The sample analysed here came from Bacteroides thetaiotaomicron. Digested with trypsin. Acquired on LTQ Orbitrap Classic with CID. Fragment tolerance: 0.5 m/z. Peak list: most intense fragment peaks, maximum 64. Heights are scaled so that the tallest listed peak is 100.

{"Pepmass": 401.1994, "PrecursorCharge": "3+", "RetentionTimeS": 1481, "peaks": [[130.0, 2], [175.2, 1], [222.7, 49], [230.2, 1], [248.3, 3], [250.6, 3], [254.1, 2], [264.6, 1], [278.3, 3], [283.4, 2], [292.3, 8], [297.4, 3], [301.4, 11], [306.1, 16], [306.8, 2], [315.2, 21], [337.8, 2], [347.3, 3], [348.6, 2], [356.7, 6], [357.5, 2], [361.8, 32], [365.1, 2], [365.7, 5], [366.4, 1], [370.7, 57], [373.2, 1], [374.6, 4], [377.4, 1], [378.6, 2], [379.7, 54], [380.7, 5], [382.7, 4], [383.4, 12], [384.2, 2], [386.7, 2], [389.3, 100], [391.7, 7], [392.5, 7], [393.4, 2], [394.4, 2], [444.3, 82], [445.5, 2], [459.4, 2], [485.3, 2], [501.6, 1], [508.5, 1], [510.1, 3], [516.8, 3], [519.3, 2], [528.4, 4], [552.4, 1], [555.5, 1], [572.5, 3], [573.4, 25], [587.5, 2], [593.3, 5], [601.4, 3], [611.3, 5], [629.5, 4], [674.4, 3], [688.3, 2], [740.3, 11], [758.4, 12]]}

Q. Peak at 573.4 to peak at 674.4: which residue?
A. Delta = 101.0; match: threonine (T) (residue mass 101.0).

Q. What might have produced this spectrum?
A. EHNFTEPVTK, 99%

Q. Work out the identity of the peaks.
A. 444.3: y4, 370.7: b6-H2O++, 379.7: b6++, 222.7: y4++, 573.4: y5, 315.2: b5++, 306.1: b5-H2O++, 758.4: b6, 740.3: b6-H2O, 611.3: b5-H2O, 629.5: b5, 674.4: y6, 248.3: y2, 347.3: y3, 445.5: y4 iso1

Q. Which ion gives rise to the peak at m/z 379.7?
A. The ion at m/z 379.7 is b6++, corresponding to the first 6 residues (EHNFTE), charge 2+.